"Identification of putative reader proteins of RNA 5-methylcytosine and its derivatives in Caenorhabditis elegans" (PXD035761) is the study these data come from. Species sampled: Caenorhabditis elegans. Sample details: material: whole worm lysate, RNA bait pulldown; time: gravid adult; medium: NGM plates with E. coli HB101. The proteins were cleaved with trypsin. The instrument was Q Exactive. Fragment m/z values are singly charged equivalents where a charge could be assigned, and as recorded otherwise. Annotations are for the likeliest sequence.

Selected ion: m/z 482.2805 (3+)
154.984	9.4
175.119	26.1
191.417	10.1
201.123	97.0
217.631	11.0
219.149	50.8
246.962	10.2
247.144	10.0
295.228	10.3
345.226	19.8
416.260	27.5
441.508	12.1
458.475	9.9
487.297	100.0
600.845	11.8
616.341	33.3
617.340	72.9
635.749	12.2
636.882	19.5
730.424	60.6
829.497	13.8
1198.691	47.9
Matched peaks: {"y1": 175.119, "a2": 219.149, "b2": 247.144, "y3": 345.226, "y4": 416.260, "y5": 487.297, "y6": 616.341, "b5": 617.340, "b6": 730.424, "b7": 829.497, "y11": 1198.691}
Suggested sequence: FVVRN[+0.9840]IVEAAAVR 98%
Modifications: deamidation on N5 | Monoisotopic mass: 1443.8198 Da | Mass error: -0.1 ppm | Matched intensity: 68% | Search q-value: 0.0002 | Source protein: Small ribosomal subunit protein eS26 (rps-26, O45499) | Protein positions: 39-51 | Species: Caenorhabditis elegans | Neutral mass: 1443.820 Da | Order not fixed by the main ion series: F1-V2, V3-N5, A11-V12